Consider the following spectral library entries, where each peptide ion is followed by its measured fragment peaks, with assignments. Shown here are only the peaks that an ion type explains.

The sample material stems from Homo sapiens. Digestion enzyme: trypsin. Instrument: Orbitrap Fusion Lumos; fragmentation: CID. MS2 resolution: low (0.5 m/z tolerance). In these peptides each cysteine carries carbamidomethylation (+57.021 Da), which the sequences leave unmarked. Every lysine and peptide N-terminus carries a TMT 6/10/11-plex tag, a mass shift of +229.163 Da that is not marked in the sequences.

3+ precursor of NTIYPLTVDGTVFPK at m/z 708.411
376.29	27	y1
473.38	295	y2
474.36	22	y2 13C
557.37	59	b8-H2O^2+
620.43	557	y3
621.42	57	y3 13C
694.00	124	b11-H2O^2+
719.53	34	y4
721.46	73	b4
743.59	999	b12-H2O^2+
752.58	181	b12^2+
817.13	54	b13-H2O^2+
826.12	286	b13^2+
931.57	22	b6
992.61	11	y7
1032.65	14	b7
1131.71	17	b8
P(correct): 99%

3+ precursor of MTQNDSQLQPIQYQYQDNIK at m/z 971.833
376.29	223	y1
377.29	31	y1 13C
489.38	76	y2
574.50	138	b8^2+
590.36	37	b3
603.46	69	y3
650.80	33	y8^2+
687.15	34	b10^2+
704.45	30	b4
715.21	103	y9^2+
718.52	123	y4
719.48	53	y4 13C
819.89	501	y11^2+
846.55	179	y5
847.60	69	y5 13C
884.33	193	y12^2+
888.99	99	b13^2+
906.53	33	b6
940.70	67	y13^2+
1009.59	214	y6
1010.58	126	y6 13C
1034.72	390	b15^2+
1137.65	109	y7
1138.65	81	y7 13C
1147.66	219	b8
1148.60	120	b8 13C
1270.06	966	b19^2+
1275.67	999	b9
1276.64	775	b9 13C
1300.75	168	y8
1301.74	131	y8 13C
1428.77	66	y9
1429.80	66	y9 13C
1485.79	110	b11
1486.85	105	b11 13C
1613.87	40	b12
1638.92	105	y11
P(correct): 99%

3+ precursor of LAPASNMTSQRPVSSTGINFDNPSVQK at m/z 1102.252
343.28	47	b1
376.24	42	y1
414.38	107	b2
504.30	104	y2
603.40	44	y3
690.24	113	y4
783.38	44	b6
787.53	284	y5
884.63	45	y6-NH3
901.56	631	y6
902.58	38	y6 13C
958.06	41	b17^2+
1014.69	64	b18^2+
1071.53	77	b19^2+
1084.60	48	b9-H2O
1163.65	73	y8
1202.70	999	b21^2+
1250.68	38	b22-H2O^2+
1259.69	197	b22^2+ or y9-H2O
1277.61	76	y9
1318.76	39	y22^2+
1351.67	92	b24^2+
1362.38	49	y23^2+
1369.86	71	b11-NH3
1386.85	59	b11
1392.45	67	b25-H2O^2+
1401.24	82	b25^2+
1437.38	111	y25-H2O^2+
1446.26	972	y25^2+
1465.28	87	b26^2+
1472.93	63	y26-H2O^2+
1481.82	462	y26^2+
1565.94	50	b13-NH3
1566.91	58	b13-NH3 13C
1918.92	45	y16
P(correct): 99%

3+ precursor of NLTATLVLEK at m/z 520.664
309.98	82	y3^2+
359.47	46	y4^2+
376.34	260	y1
377.33	81	y1 13C
422.54	269	b6^2+
472.17	999	b7^2+
487.33	24	y2-H2O
505.33	441	y2
506.30	178	y2 13C
528.71	190	b8^2+
592.82	63	b9^2+
618.42	195	y3
717.53	31	y4
730.42	17	b5
843.55	69	b6
942.58	48	b7
P(correct): 99%

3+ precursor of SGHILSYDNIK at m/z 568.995
256.36	87	b3^2+
312.85	498	b4^2+
369.47	583	b5^2+
376.32	999	y1
377.26	287	y1 13C
413.05	496	b6^2+
489.38	248	y2
490.40	103	y2 13C
494.64	87	b7^2+
511.31	381	b3
512.32	147	b3 13C
552.13	906	b8^2+
603.44	305	y3
609.21	893	b9^2+
624.36	174	b4
665.31	158	b10^2+
701.44	65	y4-NH3
718.44	319	y4
737.44	106	b5
864.53	58	y5-NH3
881.53	126	y5
951.55	114	y6-NH3
968.53	158	y6
P(correct): 99%